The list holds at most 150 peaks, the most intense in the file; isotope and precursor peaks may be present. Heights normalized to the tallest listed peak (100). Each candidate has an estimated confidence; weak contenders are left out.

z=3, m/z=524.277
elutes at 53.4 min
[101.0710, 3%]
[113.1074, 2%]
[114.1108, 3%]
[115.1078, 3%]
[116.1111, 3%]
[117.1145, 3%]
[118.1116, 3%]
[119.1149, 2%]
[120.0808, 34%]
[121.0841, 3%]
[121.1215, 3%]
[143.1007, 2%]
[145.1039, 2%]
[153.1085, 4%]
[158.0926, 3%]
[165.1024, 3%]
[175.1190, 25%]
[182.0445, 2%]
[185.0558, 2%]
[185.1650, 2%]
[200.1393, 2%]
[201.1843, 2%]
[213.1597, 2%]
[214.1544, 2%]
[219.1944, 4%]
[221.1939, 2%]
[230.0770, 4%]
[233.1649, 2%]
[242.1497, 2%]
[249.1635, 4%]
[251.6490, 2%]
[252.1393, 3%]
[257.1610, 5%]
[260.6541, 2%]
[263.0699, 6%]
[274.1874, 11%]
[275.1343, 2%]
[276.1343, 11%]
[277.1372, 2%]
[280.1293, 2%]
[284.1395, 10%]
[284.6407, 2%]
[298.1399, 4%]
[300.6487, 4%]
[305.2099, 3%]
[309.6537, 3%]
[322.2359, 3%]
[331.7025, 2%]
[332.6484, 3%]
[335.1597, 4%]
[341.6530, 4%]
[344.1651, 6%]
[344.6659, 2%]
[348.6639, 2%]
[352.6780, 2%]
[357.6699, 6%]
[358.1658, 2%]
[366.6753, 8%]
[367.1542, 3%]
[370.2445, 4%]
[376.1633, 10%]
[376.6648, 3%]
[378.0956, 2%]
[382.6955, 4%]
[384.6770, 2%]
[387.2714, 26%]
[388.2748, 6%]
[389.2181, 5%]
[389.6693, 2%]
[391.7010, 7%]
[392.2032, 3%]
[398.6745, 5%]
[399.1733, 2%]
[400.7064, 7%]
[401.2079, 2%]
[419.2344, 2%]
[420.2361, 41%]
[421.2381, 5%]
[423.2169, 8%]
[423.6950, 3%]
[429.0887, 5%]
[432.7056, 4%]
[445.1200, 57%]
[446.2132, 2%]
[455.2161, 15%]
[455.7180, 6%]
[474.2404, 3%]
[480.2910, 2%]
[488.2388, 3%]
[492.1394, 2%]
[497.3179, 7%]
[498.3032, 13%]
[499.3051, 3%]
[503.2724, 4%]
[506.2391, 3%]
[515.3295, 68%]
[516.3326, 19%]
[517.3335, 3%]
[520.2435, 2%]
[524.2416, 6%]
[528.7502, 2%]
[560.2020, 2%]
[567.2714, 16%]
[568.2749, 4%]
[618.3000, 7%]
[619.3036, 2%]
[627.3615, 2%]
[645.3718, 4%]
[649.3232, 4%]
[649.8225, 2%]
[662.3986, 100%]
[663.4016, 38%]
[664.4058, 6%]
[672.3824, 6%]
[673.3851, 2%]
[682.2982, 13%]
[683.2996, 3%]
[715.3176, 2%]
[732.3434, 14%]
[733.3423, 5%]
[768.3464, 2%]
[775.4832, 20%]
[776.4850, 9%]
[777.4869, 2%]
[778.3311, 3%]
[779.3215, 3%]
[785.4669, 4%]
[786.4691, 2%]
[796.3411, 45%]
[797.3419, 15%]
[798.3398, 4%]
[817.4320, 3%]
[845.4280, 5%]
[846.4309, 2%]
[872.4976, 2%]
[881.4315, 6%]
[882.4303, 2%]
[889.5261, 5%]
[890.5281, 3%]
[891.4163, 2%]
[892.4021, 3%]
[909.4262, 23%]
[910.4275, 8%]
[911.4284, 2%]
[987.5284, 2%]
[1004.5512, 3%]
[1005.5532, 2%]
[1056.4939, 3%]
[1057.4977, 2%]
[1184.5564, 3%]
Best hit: [+304.2054]-DM[+15.9949]DNLFQLVR
Est. probability: 99%
Molecular formula: C61[13C]7H111N18[15N]O21S | Intensity explained: 67% | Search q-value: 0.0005 | Precursor neutral mass: 1569.809 Da | Residues the ladder does not order: none
Ion assignments: 662.40 -> y5, 515.33 -> y4, 796.34 -> b4, 420.24 -> b1, 663.40 -> y5 isotope, 387.27 -> y3, 175.12 -> y1, 909.43 -> b5, 775.48 -> y6, 516.33 -> y4 isotope, 567.27 -> b2, 797.34 -> b4 isotope, 732.34 -> b4-CH4SO, 498.30 -> y4-NH3, 682.30 -> b3, 274.19 -> y2, 276.13 -> int(FQ), 776.49 -> y6 isotope, 910.43 -> b5 isotope, 497.32 -> y4-H2O, 618.30 -> b3-CH4SO, 881.43 -> a5, 388.27 -> y3 isotope, 664.41 -> y5 2nd isotope, 263.07 -> int(M[+15.9949]D), 389.22 -> int(LFQ), 421.24 -> b1 isotope, 733.34 -> b4-CH4SO isotope, 889.53 -> y7, 845.43 -> b5-CH4SO, 257.16 -> y2-NH3, 798.34 -> b4 2nd isotope, 230.08 -> int(DN), 645.37 -> y5-NH3, 370.24 -> y3-NH3, 568.27 -> b2 isotope, 503.27 -> b2-CH4SO, 305.21 -> intact tag, 1056.49 -> b6, 499.31 -> y4-NH3 isotope, 683.30 -> b3 isotope, 118.11 -> reporter, 116.11 -> reporter, 892.40 -> b5-NH3, 778.33 -> b4-H2O, 1004.55 -> y8, 779.32 -> b4-NH3, 117.11 -> reporter, 158.09 -> y1-NH3, 121.12 -> reporter, 114.11 -> reporter, 115.11 -> reporter, 890.53 -> y7 isotope, 101.07 -> immonium Q, 1184.56 -> b7, 517.33 -> y4 2nd isotope, 987.53 -> y8-NH3, 331.70 -> y5 2+, 119.11 -> reporter, 768.35 -> a4, 113.11 -> reporter, 911.43 -> b5 2nd isotope, 891.42 -> b5-H2O, 882.43 -> a5 isotope, 242.15 -> int(QL), 1005.55 -> y8 isotope, 214.15 -> int(QL-CO), 777.49 -> y6 2nd isotope, 846.43 -> b5-CH4SO isotope, 619.30 -> b3-CH4SO isotope, 872.50 -> y7-NH3, 1057.50 -> b6 isotope, 277.14 -> int(FQ) isotope, 185.17 -> int(LV-CO), 213.16 -> int(LV)

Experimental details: Species sampled: Rattus rattus. Sample conditions: material: INS-1E insulinoma cells; strain: INS-1E. The proteins were cleaved with trypsin. Mass spectrometer: LTQ Orbitrap Velos. Fragmentation method: HCD.